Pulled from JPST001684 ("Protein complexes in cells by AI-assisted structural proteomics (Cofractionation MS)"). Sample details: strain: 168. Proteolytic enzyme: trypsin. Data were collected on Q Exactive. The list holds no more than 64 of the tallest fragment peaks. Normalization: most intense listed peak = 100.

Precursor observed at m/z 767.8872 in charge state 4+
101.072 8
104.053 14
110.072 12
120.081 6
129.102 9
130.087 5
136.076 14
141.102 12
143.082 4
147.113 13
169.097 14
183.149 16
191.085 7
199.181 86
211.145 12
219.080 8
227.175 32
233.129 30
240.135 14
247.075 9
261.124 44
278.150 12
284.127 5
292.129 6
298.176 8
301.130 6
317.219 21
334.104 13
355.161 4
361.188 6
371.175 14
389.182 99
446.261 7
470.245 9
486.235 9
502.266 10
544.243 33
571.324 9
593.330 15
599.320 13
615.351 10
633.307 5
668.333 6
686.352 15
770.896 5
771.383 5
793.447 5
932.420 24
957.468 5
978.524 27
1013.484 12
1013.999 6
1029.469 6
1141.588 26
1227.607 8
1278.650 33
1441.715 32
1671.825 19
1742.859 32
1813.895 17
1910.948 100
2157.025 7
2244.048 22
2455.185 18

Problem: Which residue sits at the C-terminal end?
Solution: Lysine (K).

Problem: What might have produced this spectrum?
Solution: IIPYQPLSMDPAAMVYHYGQTVFEGLK
Probability correct: 0.99
Alternatives: none found

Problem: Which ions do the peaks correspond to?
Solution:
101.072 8 immonium Q
104.053 14 immonium M
110.072 12 immonium H
120.081 6 immonium F
129.102 9 y1-H2O
130.087 5 y1-NH3
136.076 14 immonium Y
141.102 12 int PA-CO
143.082 4 int AA
147.113 13 y1
169.097 14 int PA
183.149 16 int IP-CO
191.085 7 int SM-CO
199.181 86 a2
211.145 12 int IP
219.080 8 int SM
227.175 32 b2
233.129 30 int PY-CO
240.135 14 int PAA
247.075 9 int MD
261.124 44 int PY
278.150 12 ?
284.127 5 int DPA
292.129 6 int YQ
298.176 8 int PLS
301.130 6 int YH
317.219 21 y3
334.104 13 int SMD
355.161 4 int DPAA
361.188 6 ?
371.175 14 int PAAM
389.182 99 int PYQ
446.261 7 y4
470.245 9 int PAAMV
486.235 9 int PYQP
502.266 10 int IPYQ
544.243 33 int PLSMD
571.324 9 ?
593.330 15 y5
599.320 13 int PYQPL
615.351 10 b5
633.307 5 int PAAMVY
668.333 6 ?
686.352 15 int PYQPLS
770.896 5 y13^2
771.383 5 ?
793.447 5 y7
932.420 24 ?
957.468 5 ?
978.524 27 y9
1013.484 12 y18^2
1013.999 6 ?
1029.469 6 ?
1141.588 26 y10
1227.607 8 y22^2
1278.650 33 y11
1441.715 32 y12
1671.825 19 y14
1742.859 32 y15
1813.895 17 y16
1910.948 100 y17
2157.025 7 y19
2244.048 22 y20
2455.185 18 ?

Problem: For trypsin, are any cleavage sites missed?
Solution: No.

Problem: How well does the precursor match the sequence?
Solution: The expected m/z is 767.8870, making the error +0.3 ppm.